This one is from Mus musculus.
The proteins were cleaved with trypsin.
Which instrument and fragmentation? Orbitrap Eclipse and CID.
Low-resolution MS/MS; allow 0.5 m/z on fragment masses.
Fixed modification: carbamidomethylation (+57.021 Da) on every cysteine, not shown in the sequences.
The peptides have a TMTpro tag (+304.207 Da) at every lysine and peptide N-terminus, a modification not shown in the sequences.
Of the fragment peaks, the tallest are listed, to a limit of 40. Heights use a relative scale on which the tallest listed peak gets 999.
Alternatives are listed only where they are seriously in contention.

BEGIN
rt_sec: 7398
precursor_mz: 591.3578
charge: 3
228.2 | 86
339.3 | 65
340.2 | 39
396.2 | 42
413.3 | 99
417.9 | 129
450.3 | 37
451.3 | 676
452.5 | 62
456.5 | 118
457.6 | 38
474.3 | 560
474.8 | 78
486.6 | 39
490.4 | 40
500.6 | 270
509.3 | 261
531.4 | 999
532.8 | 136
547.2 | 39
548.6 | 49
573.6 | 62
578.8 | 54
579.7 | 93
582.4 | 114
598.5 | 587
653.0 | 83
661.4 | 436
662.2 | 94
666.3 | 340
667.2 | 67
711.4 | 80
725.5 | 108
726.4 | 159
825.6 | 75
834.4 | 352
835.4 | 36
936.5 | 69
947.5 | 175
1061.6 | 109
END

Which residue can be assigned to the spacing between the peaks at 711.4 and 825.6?
The gap comes to 114.2. The residue that fits is asparagine (N), residue mass 114.0.

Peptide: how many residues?
The peptide is 10 residues long.

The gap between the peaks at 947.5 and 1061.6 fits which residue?
The separation is 114.1, consistent with asparagine (N) at residue mass 114.0.

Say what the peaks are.
y(4)(2+) 413.3, b(5)(2+) 417.9, y(1) 451.3, y(1) iso1 452.5, b(6)(2+) 474.3, b(7)(2+) 531.4, b(8)-18(2+) 578.8, y(2) 598.5, b(9)(2+) 661.4, b(3) 666.3, b(3) iso1 667.2, y(3) 711.4, y(4) 825.6, b(5) 834.4, b(5) iso1 835.4, b(6) 947.5, b(7) 1061.6

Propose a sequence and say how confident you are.
VFDPALNLFK 99%

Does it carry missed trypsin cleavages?
The peptide contains none.